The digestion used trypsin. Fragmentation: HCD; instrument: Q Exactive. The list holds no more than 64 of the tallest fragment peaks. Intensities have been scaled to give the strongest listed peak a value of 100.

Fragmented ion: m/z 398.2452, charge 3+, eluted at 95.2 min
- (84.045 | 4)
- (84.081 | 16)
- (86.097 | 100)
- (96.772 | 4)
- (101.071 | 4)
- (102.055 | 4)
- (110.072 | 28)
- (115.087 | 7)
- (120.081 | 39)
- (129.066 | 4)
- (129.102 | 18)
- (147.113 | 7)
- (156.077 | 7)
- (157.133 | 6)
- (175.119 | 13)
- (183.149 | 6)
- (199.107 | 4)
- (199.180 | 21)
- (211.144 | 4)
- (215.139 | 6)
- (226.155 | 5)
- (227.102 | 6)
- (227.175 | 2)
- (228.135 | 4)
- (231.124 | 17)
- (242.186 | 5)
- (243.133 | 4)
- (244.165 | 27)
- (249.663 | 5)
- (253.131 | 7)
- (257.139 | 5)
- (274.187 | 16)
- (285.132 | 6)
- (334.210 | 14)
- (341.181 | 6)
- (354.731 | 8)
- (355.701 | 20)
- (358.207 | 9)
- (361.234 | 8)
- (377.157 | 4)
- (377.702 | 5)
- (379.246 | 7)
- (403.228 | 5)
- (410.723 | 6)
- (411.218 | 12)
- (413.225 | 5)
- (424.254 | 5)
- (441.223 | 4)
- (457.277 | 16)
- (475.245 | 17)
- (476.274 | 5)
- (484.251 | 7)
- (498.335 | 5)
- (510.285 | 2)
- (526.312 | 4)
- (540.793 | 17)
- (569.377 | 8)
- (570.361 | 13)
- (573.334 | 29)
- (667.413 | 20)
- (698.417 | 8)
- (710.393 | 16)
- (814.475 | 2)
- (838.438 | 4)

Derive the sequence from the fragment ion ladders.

Converting the precursor at m/z 398.2452 (3+) to neutral mass gives 1191.714 Da.

Starting from water plus a proton (19.018), the y series reads from the C-terminus:
y1 147.113: +128.095 = K
y2 244.165: +97.052 = P
y3 358.207: +114.042 = N
y4 457.277: +99.070 = V
y5 570.361: +113.084 = L/I
y6 667.413: +97.052 = P
y7 814.475: +147.062 = F
Intact peptide (MH+) less the final y ion: 378.25 = a gap that this step does not resolve

The b-ion series, read from the N-terminus, with a start of 1.007 (one proton):
b2 242.186: +241.179 = a mass that would fit K + L/I
b3 379.246: +137.060 = H
b4 526.312: +147.066 = F

Reading, N- to C-terminus: [gap 241.179]HFPLVNPK (unresolved stretches are given as masses). Mass does not tell L from I, so L stands for either.

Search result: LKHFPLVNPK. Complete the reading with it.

- LK: calculated 241.179, observed 241.179
The peptide's calculated mass is 1191.713 Da.

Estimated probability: 99%
Identified fragments:
- 84.081: Imm-K-NH3
- 86.097: Imm-L/I
- 110.072: Imm-H
- 120.081: Imm-F
- 129.102: y1-H2O
- 147.113: y1
- 183.149: internal PL-CO
- 211.144: internal PL
- 226.155: y2-H2O
- 242.186: b2
- 244.165: y2
- 257.139: internal HF-CO
- 285.132: internal HF
- 334.210: y6++
- 341.181: y3-NH3
- 358.207: y3
- 361.234: b3-H2O
- 379.246: b3
- 424.254: internal PLVN
- 457.277: y4
- 476.274: y8++
- 510.285: internal KHFP
- 526.312: b4
- 570.361: y5
- 667.413: y6
- 814.475: y7